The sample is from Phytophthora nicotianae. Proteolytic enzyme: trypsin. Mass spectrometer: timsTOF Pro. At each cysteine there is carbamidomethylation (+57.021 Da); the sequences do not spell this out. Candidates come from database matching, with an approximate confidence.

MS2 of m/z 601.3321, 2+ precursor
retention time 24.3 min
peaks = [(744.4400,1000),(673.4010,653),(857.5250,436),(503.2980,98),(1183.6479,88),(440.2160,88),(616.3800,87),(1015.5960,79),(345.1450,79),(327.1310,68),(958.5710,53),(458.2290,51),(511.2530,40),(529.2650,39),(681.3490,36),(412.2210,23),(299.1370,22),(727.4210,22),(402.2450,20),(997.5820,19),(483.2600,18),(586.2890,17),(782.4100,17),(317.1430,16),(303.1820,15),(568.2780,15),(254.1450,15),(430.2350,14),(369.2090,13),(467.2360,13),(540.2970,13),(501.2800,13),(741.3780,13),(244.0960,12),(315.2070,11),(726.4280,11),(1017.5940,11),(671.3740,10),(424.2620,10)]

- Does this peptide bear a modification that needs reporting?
  None to report.

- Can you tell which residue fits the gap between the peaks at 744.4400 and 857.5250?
  The interval measures 113.0850 and matches leucine or isoleucine (L/I), residue mass 113.0841.

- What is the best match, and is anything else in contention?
  #1 DAGTIAGLTVQR (0.99)

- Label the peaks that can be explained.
  303.1820: y2, 402.2450: y3, 503.2980: y4, 616.3800: y5, 673.4010: y6, 744.4400: y7, 857.5250: y8, 958.5710: y9, 1015.5960: y10, 244.0960: b3, 345.1450: b4, 458.2290: b5, 529.2650: b6, 586.2890: b7, 726.4280: y7-H2O, 727.4210: y7-NH3, 997.5820: y10-H2O, 327.1310: b4-H2O, 440.2160: b5-H2O, 511.2530: b6-H2O, 568.2780: b7-H2O, 681.3490: b8-H2O, 782.4100: b9-H2O, 430.2350: a5

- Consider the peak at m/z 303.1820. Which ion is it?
  At m/z 303.1820 the ion is y2, which denotes the last 2 residues (QR), charge 1+.

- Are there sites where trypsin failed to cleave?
  No missed sites.

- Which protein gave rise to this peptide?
  Luminal-binding protein (L914_04062, W2LNS6), residues 186 to 197 (not unique: other genes encoding it, 1).